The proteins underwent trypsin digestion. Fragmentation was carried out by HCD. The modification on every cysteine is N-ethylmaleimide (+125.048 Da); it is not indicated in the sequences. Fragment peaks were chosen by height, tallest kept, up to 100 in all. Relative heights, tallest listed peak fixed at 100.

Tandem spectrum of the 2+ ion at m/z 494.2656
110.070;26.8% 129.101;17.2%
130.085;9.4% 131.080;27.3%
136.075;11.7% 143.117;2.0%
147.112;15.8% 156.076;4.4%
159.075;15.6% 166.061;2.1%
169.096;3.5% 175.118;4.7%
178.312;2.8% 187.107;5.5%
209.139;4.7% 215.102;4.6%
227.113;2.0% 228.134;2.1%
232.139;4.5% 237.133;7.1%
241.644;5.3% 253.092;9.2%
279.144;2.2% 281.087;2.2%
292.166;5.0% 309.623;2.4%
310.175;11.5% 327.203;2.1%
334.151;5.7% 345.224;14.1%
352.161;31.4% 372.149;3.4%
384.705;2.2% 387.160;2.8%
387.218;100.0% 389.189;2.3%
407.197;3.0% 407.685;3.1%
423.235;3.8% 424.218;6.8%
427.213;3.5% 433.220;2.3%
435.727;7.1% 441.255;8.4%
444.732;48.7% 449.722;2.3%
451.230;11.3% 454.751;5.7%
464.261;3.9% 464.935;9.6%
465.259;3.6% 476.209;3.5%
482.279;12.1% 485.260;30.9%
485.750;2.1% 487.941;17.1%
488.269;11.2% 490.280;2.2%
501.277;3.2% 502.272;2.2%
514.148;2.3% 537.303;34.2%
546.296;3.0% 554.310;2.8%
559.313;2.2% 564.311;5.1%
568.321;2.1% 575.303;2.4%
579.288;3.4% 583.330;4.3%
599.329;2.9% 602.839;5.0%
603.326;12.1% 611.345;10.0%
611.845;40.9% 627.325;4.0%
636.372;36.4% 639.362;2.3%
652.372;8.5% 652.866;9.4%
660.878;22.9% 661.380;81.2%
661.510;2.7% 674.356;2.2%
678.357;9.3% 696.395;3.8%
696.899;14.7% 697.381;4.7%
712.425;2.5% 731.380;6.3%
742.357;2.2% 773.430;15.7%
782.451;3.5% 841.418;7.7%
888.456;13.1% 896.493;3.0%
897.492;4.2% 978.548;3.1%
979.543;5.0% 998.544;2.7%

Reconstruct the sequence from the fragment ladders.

Precursor m/z 494.2656 at 2+ works out to 986.517 Da neutral mass.

Here is the y series, read from the C-terminus and starting from water plus a proton (19.018):
y1 147.112: +128.094 = K
y2 310.175: +163.063 = Y
y3 424.218: +114.043 = N
y4 537.303: +113.085 = L/I
y5 636.372: +99.069 = V
y6 773.430: +137.058 = H
y7 888.456: +115.026 = D
MH+ minus the last y ion: 99.07 = V

b series from the N-terminal end, starting value H+ (1.007):
b2 215.102: +214.095 = a gap that could be D + V
b3 352.161: +137.059 = H
b4 451.230: +99.069 = V
b5 564.311: +113.081 = L/I
b6 678.357: +114.046 = N
b7 841.418: +163.061 = Y
Subtract the last b ion from the whole peptide (MH+, less water): 128.10 = K

The peptide that matches is VDHVLNYK, with a calculated mass of 986.519 Da. These steps cannot tell L from I.

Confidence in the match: confident
What each peak is:
ion	m/z
immonium H	110.070
y1-H2O	129.101
y1-NH3	130.085
immonium Y	136.075
y1	147.112
a2	187.107
int(HV-CO)	209.139
b2	215.102
int(LN)	228.134
int(HV)	237.133
int(DH)	253.092
y2-H2O	292.166
y2	310.175
int(VLN)	327.203
b3-H2O	334.151
b3	352.161
y6++	387.218
y3-NH3	407.197
a4	423.235
y3	424.218
b4-H2O	433.220
y7-H2O++	435.727
y7++	444.732
b4	451.230
int(HVLN)	464.261
prec-H2O++	485.260
prec-NH3++	485.750
y4	537.303
b5	564.311
y5	636.372
b6	678.357
y6	773.430
b7	841.418
y7	888.456